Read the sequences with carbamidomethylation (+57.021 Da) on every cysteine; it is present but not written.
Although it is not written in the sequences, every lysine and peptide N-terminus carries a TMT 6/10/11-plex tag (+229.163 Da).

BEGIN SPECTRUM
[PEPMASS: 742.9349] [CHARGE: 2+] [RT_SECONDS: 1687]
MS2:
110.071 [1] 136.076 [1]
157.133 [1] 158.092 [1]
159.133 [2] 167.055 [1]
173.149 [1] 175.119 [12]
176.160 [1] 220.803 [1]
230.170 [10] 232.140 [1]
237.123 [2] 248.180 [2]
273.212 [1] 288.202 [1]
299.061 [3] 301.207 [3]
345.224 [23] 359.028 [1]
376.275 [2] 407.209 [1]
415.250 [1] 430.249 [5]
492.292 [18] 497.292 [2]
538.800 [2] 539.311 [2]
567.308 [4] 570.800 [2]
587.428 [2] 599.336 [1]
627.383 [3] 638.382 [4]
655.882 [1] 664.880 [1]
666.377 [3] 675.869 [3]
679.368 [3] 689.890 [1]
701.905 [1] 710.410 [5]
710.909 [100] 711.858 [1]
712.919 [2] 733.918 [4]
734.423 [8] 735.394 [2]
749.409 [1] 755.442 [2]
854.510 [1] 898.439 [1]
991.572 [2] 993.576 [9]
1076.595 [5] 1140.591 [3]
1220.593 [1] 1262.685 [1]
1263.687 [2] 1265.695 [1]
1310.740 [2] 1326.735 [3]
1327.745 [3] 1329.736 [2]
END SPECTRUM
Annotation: y1 +R 175.119 | y2 +L 288.202 | y4 +GF 492.292 | y8 898.439 | b1 +K 587.428 | b5 993.576 | b5^2+ 497.292 | b7^2+ +GF 599.336 | b8 +L 1310.740 | b8^2+ 655.882 | y1-NH3 158.092 | p-NH3^2+ 734.423 | imm Y 136.076 | tag ion 230.170
Best candidate: KGYADGFLR
Assignment confidence: high, 90%
PTMs: only the fixed ones | Formula: C63[13C]8H111N15[15N]2O17 | Theoretical neutral mass: 1483.8553 Da | Precursor error: -0.0 ppm | Explained intensity: 24% | Bond coverage: 4 of 8 | Neutral mass: 1483.855 Da

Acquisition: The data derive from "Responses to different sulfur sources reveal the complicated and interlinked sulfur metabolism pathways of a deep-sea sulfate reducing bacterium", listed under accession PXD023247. The sample originates from Oceanidesulfovibrio marinus. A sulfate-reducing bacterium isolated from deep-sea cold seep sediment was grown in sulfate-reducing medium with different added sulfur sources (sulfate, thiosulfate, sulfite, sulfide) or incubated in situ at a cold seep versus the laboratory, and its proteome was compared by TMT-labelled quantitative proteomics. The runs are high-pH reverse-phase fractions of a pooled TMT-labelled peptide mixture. The digest was prepared with trypsin. Instrument: Q Exactive Plus; fragmentation: HCD.